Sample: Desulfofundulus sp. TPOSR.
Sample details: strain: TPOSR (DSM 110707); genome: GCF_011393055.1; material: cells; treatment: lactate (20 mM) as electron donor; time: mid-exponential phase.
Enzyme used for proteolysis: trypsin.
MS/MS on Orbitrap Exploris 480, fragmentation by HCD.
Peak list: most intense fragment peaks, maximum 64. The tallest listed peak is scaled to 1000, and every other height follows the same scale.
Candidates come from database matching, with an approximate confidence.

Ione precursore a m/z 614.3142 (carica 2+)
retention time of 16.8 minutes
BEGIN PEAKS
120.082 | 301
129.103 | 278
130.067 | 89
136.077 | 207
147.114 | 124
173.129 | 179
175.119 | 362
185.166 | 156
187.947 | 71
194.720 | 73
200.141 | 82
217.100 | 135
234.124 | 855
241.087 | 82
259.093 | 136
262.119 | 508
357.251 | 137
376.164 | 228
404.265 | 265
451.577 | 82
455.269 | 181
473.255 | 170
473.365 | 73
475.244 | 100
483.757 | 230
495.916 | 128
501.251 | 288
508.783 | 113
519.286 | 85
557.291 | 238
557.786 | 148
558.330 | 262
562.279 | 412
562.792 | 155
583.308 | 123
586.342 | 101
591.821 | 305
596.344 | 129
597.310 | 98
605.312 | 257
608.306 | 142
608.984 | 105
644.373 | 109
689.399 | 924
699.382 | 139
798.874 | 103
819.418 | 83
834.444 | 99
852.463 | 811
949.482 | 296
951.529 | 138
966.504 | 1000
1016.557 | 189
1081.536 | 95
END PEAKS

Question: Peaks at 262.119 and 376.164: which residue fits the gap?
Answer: Measured gap 114.045 versus residue mass 114.043: a match to asparagine (N).

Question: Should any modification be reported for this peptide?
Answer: The answer is no.

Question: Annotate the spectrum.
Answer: Imm-F (120.082); Imm-Y (136.077); y1 (175.119); a2 (234.124); b2 (262.119); b3 (376.164); y3 (404.265); y8-NH3²⁺ (475.244); y8²⁺ (483.757); y9²⁺ (557.291); prec-H2O²⁺ (605.312); y6 (689.399); y7 (852.463); y8-NH3 (949.482); y8 (966.504)

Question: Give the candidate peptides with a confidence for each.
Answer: NFNYGLDKTR
How sure: 0.99
Not ruled out: none

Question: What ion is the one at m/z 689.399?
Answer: m/z 689.399 is due to y6, that is, the last 6 residues (GLDKTR), charge 1+.

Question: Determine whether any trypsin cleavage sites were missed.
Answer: It contains 1, located after K8.

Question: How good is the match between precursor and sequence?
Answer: +7.7 ppm, based on a calculated m/z of 614.3095.

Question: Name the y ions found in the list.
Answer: y1, y3, y6, y7, y8 and y9.